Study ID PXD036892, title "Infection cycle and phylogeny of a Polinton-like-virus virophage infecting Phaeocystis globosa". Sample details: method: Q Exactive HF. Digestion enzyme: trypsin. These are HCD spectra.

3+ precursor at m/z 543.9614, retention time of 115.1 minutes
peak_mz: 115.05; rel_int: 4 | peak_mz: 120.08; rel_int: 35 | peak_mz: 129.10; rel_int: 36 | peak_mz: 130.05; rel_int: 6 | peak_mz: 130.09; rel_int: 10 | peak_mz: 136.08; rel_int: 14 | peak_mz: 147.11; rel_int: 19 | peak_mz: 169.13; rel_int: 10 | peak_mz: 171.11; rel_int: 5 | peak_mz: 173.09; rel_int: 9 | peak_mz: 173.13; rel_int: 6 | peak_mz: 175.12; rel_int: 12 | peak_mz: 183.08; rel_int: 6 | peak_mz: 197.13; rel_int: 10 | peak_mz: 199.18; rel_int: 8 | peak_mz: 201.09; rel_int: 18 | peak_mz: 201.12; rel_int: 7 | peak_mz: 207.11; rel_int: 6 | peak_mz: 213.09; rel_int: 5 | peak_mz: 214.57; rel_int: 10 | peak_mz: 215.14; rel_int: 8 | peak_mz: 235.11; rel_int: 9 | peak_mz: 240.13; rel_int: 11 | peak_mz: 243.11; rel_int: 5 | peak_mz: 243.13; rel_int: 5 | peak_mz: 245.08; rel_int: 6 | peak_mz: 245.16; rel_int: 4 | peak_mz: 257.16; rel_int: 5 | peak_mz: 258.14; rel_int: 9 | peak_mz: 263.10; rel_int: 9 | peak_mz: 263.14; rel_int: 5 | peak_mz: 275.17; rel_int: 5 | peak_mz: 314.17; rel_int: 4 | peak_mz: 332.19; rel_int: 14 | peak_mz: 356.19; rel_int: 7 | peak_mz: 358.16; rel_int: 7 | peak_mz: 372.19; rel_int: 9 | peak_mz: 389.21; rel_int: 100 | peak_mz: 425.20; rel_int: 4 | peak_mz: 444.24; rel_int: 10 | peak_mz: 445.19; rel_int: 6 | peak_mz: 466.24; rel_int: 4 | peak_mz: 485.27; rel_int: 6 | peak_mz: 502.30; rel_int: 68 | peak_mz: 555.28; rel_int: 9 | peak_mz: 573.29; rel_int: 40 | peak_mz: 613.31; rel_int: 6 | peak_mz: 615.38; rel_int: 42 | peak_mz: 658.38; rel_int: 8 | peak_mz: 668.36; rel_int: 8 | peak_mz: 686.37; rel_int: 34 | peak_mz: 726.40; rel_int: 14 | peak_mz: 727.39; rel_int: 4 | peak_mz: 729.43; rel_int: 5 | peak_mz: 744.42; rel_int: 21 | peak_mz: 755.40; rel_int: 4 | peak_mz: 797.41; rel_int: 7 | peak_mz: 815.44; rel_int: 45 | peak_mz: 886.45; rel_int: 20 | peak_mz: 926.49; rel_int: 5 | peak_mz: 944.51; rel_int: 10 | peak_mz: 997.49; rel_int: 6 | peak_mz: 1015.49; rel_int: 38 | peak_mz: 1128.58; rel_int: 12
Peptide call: KSLDEIEAELLGGQK
ID confidence: near certain
Modifications: none; Chemical formula: C70H120N18O26; Theoretical neutral mass: 1628.8621 Da; Error: +0.2 ppm; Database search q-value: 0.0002; Precursor neutral mass: 1628.862 Da; Stretches of unproven order: K1-D4, E7-A8
Fragment matches:
internal GG 115.05
y1-H2O 129.10
y1-NH3 130.09
y1 147.11
internal LG 171.11
internal EA-CO 173.09
internal SL-CO 173.13
internal EA-H2O 183.08
internal EA 201.09
internal SL 201.12
internal EI-CO 215.14
internal GGQ 243.11
internal EI 243.13
internal DE 245.08
y2-H2O 257.16
y2-NH3 258.14
y2 275.17
internal IEA 314.17
y3 332.19
internal LGGQ 356.19
internal LDE 358.16
y4-NH3 372.19
y4 389.21
b4 444.24
internal SLDE 445.19
y5-NH3 485.27
y5 502.30
b5-H2O 555.28
b5 573.29
y6 615.38
a6 658.38
b6-H2O 668.36
b6 686.37
y7-NH3 727.39
y7 744.42
p++ 815.44
b8 886.45
y9-H2O 926.49
y9 944.51
b9-H2O 997.49
b9 1015.49
b10 1128.58